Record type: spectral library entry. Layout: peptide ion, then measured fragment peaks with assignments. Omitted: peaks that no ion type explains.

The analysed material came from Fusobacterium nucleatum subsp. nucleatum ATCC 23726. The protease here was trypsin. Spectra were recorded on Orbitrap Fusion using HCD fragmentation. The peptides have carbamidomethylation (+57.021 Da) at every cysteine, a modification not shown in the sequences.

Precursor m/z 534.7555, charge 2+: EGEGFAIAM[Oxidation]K
102.055 32 a1
120.081 55 imm F
129.102 100 y1-18
130.086 34 y1-17
147.113 49 y1
159.077 10 a2
169.061 22 b2-18
187.072 38 b2
230.150 17 y2-64
276.136 10 y2-18
294.149 21 y2
298.104 11 b3-18
301.188 28 y3-64
355.126 26 b4-18
365.186 41 y3
414.272 13 y4-64
478.270 16 y4
485.309 29 y5-64
502.194 9 b5-18
549.308 26 y5
632.377 8 y6-64
689.399 17 y7-64
Confidence: confident, 99%

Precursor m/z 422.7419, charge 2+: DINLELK
102.055 4 imm E
129.102 20 y1-18
130.086 12 y1-17
147.113 28 y1
201.124 100 a2
211.108 6 b2-18
229.119 5 b2
242.187 3 y2-18
260.197 20 y2
339.167 2 int NLE-18
343.162 2 b3
356.219 1 int LEL
357.177 17 int NLE
371.229 13 y3-18
389.240 5 y3
502.324 4 y4
599.341 5 y5-17
616.367 9 y5
Confidence: fairly confident, 90%

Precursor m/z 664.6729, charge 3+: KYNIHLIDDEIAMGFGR
175.119 17 y1
232.140 9 y2
328.680 15 b5(2+)
360.104 10 int DDE
365.193 9 int NIH
385.221 12 b6(2+)
389.183 9 b3-17
436.231 54 y4
519.292 9 b4
556.792 16 b9(2+)
567.272 55 y5
621.313 13 b10(2+)
638.310 100 y6
656.354 37 b5
751.395 30 y7
769.438 19 b6
880.437 15 y8
995.466 13 y9
1110.493 30 y10
1223.582 16 y11
1241.623 17 b10
Confidence: confident, 99%

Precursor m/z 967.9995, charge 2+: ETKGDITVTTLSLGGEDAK
201.124 37 y2-17
218.150 38 y2
244.093 84 int GGE
302.099 35 int GED
359.120 100 int GGED
513.231 65 b5-18
576.264 87 y6
689.347 41 y7
776.381 58 y8
889.465 34 y9
990.513 38 y10
1091.560 58 y11
1092.558 60 y11 13C
1190.627 34 y12
1291.674 31 y13
Confidence: confident, 99%